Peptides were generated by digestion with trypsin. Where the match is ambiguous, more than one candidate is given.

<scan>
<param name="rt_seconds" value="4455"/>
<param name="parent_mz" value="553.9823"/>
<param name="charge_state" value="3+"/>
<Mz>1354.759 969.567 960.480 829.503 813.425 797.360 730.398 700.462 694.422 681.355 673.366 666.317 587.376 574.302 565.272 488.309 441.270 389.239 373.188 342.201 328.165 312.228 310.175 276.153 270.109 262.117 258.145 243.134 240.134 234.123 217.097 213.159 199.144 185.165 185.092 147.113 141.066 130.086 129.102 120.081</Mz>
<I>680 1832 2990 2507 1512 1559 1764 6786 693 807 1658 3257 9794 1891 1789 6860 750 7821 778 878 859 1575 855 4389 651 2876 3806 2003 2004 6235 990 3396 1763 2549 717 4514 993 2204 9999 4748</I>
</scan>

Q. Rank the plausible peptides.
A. NFKPSVGTELVVLEK
Match confidence: very high, 99%
Close rivals: nothing close

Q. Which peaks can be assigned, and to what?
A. 147.113 is y(1)+; 276.153 is y(2)+; 389.239 is y(3)+; 488.309 is y(4)+; 587.376 is y(5)+; 700.462 is y(6)+; 829.503 is y(7)+; 262.117 is b(2)+; 574.302 is b(5)+; 673.366 is b(6)+; 730.398 is b(7)+; 960.480 is b(9)+; 129.102 is y(1)-H2O+; 130.086 is y(1)-NH3+; 258.145 is y(2)-H2O+; 969.567 is y(9)-H2O+; 373.188 is b(3)-NH3+; 813.425 is b(8)-H2O+; 234.123 is a(2)+; 185.092 is PS internal; 185.165 is LV-CO internal; 199.144 is VV internal; 213.159 is LV internal; 243.134 is EL internal; 312.228 is LVV internal; 342.201 is ELV internal; 441.270 is ELVV internal; 120.081 is imm(F)

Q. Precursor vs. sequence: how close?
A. Taking 553.9821 as the calculated m/z, the error equals +0.5 ppm.

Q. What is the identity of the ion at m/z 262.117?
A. mz=262.117; ion=b(2)+; description=the first 2 residues (NF), charge 1+